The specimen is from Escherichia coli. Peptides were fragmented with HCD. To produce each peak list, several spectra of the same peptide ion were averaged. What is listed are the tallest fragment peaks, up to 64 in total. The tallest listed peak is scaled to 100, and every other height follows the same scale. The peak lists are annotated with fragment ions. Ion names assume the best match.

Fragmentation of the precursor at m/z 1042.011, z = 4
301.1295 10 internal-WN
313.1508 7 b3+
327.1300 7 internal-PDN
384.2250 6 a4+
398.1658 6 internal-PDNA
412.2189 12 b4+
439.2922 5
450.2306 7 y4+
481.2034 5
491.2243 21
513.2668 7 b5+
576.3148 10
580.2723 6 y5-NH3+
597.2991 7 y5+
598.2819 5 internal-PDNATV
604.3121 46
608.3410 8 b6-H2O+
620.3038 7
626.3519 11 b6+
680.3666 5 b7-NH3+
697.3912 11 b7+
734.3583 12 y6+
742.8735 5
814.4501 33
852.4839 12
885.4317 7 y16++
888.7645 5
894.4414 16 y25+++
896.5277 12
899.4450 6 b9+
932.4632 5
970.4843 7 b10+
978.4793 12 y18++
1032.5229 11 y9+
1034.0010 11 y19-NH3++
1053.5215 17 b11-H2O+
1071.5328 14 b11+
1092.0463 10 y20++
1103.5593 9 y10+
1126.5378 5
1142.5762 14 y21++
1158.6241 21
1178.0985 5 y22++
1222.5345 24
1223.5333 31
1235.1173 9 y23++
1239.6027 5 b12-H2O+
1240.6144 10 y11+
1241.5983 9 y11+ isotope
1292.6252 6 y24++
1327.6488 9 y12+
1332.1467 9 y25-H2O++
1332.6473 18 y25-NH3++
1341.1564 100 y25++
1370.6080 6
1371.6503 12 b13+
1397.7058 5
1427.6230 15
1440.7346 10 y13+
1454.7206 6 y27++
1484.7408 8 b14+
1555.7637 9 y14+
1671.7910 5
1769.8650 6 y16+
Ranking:
1) PTNVTLASDATWNIPDNATVQSVVDDLSHAGQIHFTSSR: 99%
Modifications: none
Chemical formula: C179H278N52O63
Explained intensity: 64%
Bonds covered: 27 of 38
Stretches of unproven order: P1-N3, S8-D9, V20-Q21, S22-V23, V24-D25, G31-I33, T36-R39